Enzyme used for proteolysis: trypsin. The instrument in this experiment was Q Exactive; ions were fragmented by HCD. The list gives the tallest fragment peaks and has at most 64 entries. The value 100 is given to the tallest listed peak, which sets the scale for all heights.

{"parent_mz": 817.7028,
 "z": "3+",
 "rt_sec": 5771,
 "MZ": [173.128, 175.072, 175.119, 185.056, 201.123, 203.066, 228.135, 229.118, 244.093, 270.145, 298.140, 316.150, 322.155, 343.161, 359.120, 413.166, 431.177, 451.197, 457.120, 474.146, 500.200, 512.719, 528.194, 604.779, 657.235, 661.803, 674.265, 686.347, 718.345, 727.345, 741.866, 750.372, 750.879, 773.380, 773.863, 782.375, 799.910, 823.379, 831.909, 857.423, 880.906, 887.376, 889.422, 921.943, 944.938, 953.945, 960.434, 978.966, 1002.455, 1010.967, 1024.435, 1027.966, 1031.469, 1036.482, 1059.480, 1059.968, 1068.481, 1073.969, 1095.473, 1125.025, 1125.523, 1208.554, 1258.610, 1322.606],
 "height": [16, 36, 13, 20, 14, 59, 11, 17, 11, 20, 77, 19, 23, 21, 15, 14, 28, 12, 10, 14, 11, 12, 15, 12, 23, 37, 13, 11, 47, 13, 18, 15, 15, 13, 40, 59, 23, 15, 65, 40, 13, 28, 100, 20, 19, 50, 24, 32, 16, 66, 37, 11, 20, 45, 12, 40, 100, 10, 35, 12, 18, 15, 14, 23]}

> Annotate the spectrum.
y(1) 175.119 | y(2) 322.155 | y(3) 451.197 | y(5) 727.345 | y(6) 887.376 | y(7) 1024.435 | y(7)^2+ 512.719 | y(8) 1095.473 | y(9) 1208.554 | y(9)^2+ 604.779 | y(10) 1322.606 | y(10)^2+ 661.803 | y(11)^2+ 718.345 | y(12)^2+ 782.375 | y(13)^2+ 831.909 | y(14)^2+ 889.422 | y(15)^2+ 953.945 | y(16)^2+ 1010.967 | y(17)^2+ 1068.481 | y(18)^2+ 1125.025 | b(2) 203.066 | b(3) 316.150 | b(4) 431.177 | b(6) 674.265 | y(6)-CH4SO 823.379 | y(7)-CH4SO 960.434 | y(8)-CH4SO 1031.469 | y(11)-CH4SO^2+ 686.347 | y(12)-CH4SO^2+ 750.372 | y(13)-CH4SO^2+ 799.910 | y(14)-CH4SO^2+ 857.423 | y(14)-NH3^2+ 880.906 | y(15)-CH4SO^2+ 921.943 | y(15)-H2O^2+ 944.938 | y(16)-CH4SO^2+ 978.966 | y(16)-NH3^2+ 1002.455 | y(17)-CH4SO^2+ 1036.482 | y(17)-H2O^2+ 1059.480 | y(17)-NH3^2+ 1059.968 | b(2)-H2O 185.056 | b(3)-H2O 298.140 | b(4)-H2O 413.166 | b(5)-NH3 528.194 | b(6)-NH3 657.235 | b(14)-H2O^2+ 773.863 | a(2) 175.072 | internal SL-CO 173.128 | internal SL 201.123 | internal VQ 228.135 | internal LD 229.118 | internal NE 244.093 | internal LDN 343.161 | internal DNE 359.120 | internal DNED 474.146 | y(12)-CH4SO^2+ M+1 750.879 | y(18)^2+ M+1 1125.523

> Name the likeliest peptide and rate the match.
DSLDNEDVQLNLAHC(cam)YLEM(ox)R [0.99]

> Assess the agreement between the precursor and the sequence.
With a calculated m/z of 817.7020, the error comes to +1.0 ppm.

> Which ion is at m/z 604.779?
Identity of m/z 604.779: y(9)^2+ - the last 9 residues (LAHCYLEMR), charge 2+.